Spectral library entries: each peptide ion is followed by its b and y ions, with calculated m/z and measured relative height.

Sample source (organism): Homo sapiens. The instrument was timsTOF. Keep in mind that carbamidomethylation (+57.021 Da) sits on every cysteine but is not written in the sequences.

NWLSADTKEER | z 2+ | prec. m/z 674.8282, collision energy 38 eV
301.130 34 b2
414.214 38 b3
501.246 23 b4
572.283 22 b5
662.347 46 y5
777.374 28 y6
848.411 27 y7
935.443 72 y8
1048.527 100 y9

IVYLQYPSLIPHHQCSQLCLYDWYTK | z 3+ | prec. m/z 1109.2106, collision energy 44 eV
376.223 33 b3
489.307 80 b4
617.366 83 b5
712.330 100 y5
780.429 49 b6
781.430 90 b13++
951.419 71 y14++
1273.601 45 y20++
1557.236 82 y24++
1636.713 50 y12

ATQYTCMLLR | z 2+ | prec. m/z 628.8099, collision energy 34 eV
288.203 100 y2
401.287 43 y3
532.328 76 y4
565.262 34 b5
692.358 48 y5
793.406 58 y6
956.469 72 y7
969.417 50 b8
1084.528 53 y8

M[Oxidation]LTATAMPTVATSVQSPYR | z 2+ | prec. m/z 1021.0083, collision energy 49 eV
261.127 54 b2
362.174 57 b3
433.212 100 b4
435.235 46 y3
522.267 29 y4
605.296 74 b6
650.326 74 y5
736.337 46 b7
749.394 18 y6
937.474 16 y8
1008.511 62 y9
1305.680 22 y12
1507.757 32 y14